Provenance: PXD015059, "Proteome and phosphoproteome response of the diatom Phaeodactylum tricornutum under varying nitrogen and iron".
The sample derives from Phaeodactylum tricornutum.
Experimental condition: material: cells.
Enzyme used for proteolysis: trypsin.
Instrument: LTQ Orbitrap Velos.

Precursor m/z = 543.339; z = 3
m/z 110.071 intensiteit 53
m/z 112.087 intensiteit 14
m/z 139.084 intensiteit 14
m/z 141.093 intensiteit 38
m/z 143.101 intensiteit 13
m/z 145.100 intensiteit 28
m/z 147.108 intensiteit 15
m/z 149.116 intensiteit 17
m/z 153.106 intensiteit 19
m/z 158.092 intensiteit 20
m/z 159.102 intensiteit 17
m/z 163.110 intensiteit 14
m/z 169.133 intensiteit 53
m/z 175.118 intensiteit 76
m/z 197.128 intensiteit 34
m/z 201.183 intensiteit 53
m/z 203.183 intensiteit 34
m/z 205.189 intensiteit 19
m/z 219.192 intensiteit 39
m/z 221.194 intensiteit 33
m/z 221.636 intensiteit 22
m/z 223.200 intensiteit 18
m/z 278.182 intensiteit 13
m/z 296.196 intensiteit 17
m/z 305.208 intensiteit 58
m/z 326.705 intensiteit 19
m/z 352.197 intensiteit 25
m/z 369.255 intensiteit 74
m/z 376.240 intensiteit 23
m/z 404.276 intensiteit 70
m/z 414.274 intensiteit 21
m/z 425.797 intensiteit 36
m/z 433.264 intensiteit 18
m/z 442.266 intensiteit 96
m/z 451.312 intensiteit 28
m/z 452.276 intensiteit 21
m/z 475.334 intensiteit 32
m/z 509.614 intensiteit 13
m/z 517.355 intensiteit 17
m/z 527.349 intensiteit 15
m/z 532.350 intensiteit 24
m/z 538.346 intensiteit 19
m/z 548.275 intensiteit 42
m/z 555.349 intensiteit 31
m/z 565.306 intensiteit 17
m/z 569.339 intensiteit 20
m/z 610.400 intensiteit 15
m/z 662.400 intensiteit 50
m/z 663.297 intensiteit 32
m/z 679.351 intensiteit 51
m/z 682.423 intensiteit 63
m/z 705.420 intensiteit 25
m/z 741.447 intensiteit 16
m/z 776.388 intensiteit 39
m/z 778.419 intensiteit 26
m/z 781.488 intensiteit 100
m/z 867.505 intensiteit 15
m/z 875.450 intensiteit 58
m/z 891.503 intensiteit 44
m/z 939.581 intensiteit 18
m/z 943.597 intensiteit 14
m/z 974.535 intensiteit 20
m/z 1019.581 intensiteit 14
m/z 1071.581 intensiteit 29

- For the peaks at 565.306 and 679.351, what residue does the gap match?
  A residue mass of 114.043, that of asparagine (N), matches the observed gap of 114.045.

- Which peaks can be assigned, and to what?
  R-NH3 immonium 112.087
y1-NH3 158.092
y1 175.118
b1++ 369.255
b2++ 425.797
b3++ 475.334
b4++ 532.350
y5-NH3 548.275
y5 565.306
b6++ 610.400
y6 679.351
y7 778.419
y8 891.503

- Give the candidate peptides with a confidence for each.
  [+304.2054]-K[+304.2054]LVNVGFSR
Chance of being right: 99%
Competing matches: none in contention

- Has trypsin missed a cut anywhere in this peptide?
  The enzyme failed to cut after K1, giving a count of 1.

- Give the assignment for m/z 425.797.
  The peak at m/z 425.797 belongs to b2++, i.e. the first 2 residues (KL), charge 2+.